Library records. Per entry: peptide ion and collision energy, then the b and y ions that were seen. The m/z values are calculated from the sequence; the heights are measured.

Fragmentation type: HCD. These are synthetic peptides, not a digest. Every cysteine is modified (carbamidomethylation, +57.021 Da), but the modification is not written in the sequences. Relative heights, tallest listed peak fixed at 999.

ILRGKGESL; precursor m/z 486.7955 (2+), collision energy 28
132.102; 89 "y1"
219.134; 400 "y2"
227.175; 54 "b2"
284.700; 7 "b5 2+"
313.211; 15 "b6 2+"
348.177; 11 "y3"
373.711; 19 "y7 2+"
377.732; 286 "b7 2+"
383.277; 70 "b3"
405.198; 13 "y4"
421.248; 552 "b8 2+"
430.253; 999 "y8 2+"
440.298; 18 "b4"
568.393; 208 "b5"
590.314; 51 "y6"
625.414; 82 "b6"
746.416; 112 "y7"
754.457; 441 "b7"
841.489; 67 "b8"
859.500; 176 "y8"

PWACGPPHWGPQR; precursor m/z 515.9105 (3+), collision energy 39
175.119; 423 "y1"
284.139; 394 "b2"
303.178; 40 "y2"
355.176; 90 "b3"
390.699; 217 "y6 2+"
400.230; 224 "y3"
439.225; 192 "y7 2+"
452.200; 28 "b8 2+"
457.252; 999 "y4"
487.751; 481 "y8 2+"
516.262; 283 "y9 2+"
545.240; 23 "b9 2+"
572.229; 316 "b5"
596.277; 271 "y10 2+"
631.796; 236 "y11 2+"
643.331; 969 "y5"
669.281; 41 "b6"
724.836; 50 "y12 2+"
766.334; 22 "b7"
780.390; 365 "y6"
877.443; 668 "y7"
903.393; 29 "b8"
974.495; 214 "y8"
1031.517; 289 "y9"
1191.548; 126 "y10"
1262.585; 76 "y11"

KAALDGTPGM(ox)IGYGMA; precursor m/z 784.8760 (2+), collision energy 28
221.095; 620 "y2"
271.176; 69 "b3"
278.117; 570 "y3"
384.261; 154 "b4"
406.219; 34 "b9 2+"
441.180; 145 "y4"
479.737; 318 "b10 2+"
498.202; 168 "y5"
499.287; 210 "b5"
536.279; 181 "b11 2+"
564.790; 434 "b12 2+"
611.286; 193 "y6"
646.321; 146 "b13 2+"
657.357; 999 "b7"
674.832; 585 "b14 2+"
811.431; 152 "b9"
912.395; 584 "y9"
958.466; 609 "b10"
1071.550; 425 "b11"
1128.572; 513 "b12"
1291.635; 209 "b13"
1348.657; 191 "b14"

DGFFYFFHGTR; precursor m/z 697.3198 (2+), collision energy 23
173.056; 22 "b2"
175.119; 83 "y1"
276.167; 68 "y2"
320.124; 891 "b3"
333.188; 458 "y3"
382.696; 42 "y6 2+"
464.227; 229 "y7 2+"
467.193; 357 "b4"
470.247; 435 "y4"
537.761; 879 "y8 2+"
611.296; 371 "y9 2+"
617.315; 563 "y5"
630.256; 239 "b5"
639.806; 999 "y10 2+"
764.384; 964 "y6"
777.324; 126 "b6"
924.393; 65 "b7"
927.447; 918 "y7"
1061.452; 201 "b8"
1074.516; 463 "y8"
1118.473; 49 "b9"
1219.521; 49 "b10"

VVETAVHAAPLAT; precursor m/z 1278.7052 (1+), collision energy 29
199.144; 8 "b2"
328.187; 10 "b3"
429.234; 14 "b4"
472.277; 46 "y5"
500.271; 173 "b5"
599.340; 142 "b6"
680.373; 228 "y7"
736.399; 371 "b7"
779.441; 123 "y8"
807.436; 668 "b8"
850.478; 76 "y9"
878.473; 999 "b9"
951.526; 21 "y10"
975.526; 18 "b10"
1080.568; 11 "y11"
1088.610; 89 "b11"
1159.647; 165 "b12"

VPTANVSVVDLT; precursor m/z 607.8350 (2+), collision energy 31
120.066; 328 "y1"
233.150; 123 "y2"
483.256; 517 "b5"
582.325; 496 "b6"
669.357; 321 "b7"
768.425; 633 "b8"
982.520; 999 "b10"

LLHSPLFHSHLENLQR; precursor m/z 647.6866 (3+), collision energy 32
175.119; 915 "y1"
364.234; 317 "b3"
416.262; 61 "y3"
451.266; 111 "b4"
455.249; 71 "y7 2+"
498.765; 137 "y8 2+"
530.305; 149 "y4"
567.294; 342 "y9 2+"
640.828; 163 "y10 2+"
659.347; 319 "y5"
745.897; 999 "y12 2+"
772.431; 342 "y6"
789.413; 795 "y13 2+"
857.942; 177 "y14 2+"
909.490; 273 "y7"
1133.581; 174 "y9"
1280.649; 87 "y10"